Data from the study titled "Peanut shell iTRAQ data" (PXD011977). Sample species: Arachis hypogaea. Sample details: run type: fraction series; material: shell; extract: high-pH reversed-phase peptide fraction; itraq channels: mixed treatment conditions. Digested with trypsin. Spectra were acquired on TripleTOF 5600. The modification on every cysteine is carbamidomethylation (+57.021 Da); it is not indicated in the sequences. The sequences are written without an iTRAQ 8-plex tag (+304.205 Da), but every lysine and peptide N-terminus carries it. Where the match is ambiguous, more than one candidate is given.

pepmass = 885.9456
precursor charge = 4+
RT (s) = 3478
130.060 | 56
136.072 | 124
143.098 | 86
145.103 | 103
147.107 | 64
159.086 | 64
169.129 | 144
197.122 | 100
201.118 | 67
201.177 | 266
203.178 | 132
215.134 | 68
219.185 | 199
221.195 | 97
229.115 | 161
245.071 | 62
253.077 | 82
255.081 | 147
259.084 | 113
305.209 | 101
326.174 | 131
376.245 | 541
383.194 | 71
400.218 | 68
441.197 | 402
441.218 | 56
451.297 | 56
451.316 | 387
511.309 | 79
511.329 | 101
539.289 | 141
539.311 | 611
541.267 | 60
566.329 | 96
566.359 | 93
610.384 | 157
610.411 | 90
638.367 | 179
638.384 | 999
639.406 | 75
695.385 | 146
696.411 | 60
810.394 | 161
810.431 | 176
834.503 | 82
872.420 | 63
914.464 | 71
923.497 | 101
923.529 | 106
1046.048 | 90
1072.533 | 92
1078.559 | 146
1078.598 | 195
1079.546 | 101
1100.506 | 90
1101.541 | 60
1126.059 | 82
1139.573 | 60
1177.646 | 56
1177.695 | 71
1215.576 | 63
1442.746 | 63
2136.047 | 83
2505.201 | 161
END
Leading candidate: AYVPVEDVLDGEEVDRWVEILDEDK
ID confidence: near certain, 99%
Theoretical neutral mass: 3539.8133 Da | Precursor mass error: -16.9 ppm | Explained intensity: 49% | Bond coverage: 13 of 24
Peaks accounted for: 229.115: int. VE; 305.209: intact tag; 376.245: b1; 441.197: int. PVED; 451.316: y1; 511.309: a2; 539.311: b2; 610.384: a3; 638.384: b3; 695.385: y3; 834.503: b5; 923.497: y5; 1046.048: b16++; 1078.559: b7; 1126.059: y16++; 1177.646: b8; 2136.047: y15; 2505.201: b19